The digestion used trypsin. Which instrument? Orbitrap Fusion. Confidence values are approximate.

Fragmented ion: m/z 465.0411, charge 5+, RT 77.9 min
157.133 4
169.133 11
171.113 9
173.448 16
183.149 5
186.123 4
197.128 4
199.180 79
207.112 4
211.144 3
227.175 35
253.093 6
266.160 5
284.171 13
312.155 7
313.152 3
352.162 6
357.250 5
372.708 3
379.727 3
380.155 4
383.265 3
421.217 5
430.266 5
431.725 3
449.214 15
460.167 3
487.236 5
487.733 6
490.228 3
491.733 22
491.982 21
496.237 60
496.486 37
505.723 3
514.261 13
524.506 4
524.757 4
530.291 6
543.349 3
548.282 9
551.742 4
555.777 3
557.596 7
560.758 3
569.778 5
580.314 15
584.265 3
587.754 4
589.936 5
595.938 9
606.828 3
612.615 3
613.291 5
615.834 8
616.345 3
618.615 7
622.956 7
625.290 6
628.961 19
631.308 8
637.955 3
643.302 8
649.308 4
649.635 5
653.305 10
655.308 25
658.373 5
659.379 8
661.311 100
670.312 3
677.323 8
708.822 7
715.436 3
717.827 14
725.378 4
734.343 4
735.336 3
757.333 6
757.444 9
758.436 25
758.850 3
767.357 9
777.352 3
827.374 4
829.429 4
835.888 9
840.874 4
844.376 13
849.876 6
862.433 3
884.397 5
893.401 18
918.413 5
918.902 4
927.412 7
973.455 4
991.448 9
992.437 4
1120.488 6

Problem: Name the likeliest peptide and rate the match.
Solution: LLLPVDHVEGKEFSNETEHK
Estimated confidence: 99%
Lower-ranked matches: none found

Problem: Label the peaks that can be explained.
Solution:
284.17,y2
207.11,y3^2
514.26,y4
643.30,y5
844.38,y7
991.45,y8
1120.49,y9
653.31,y11^2
717.83,y12^2
767.36,y13^2
835.89,y14^2
557.60,y14^3
893.40,y15^2
595.94,y15^3
628.96,y16^3
661.31,y17^3
227.18,b2
266.16,y2-18
625.29,y5-18
313.15,y5-18^2
551.74,y9-18^2
708.82,y12-18^2
758.85,y13-17^2
827.37,y14-17^2
884.40,y15-18^2
199.18,a2
169.13,int(PV-28)
183.15,int(LP-28)
186.12,int(GK)
197.13,int(PV)
211.14,int(LP)
253.09,int(DH)
312.16,int(PVD)
352.16,int(VDH)
449.21,int(PVDH)
548.28,int(PVDHV)
677.32,int(PVDHVE)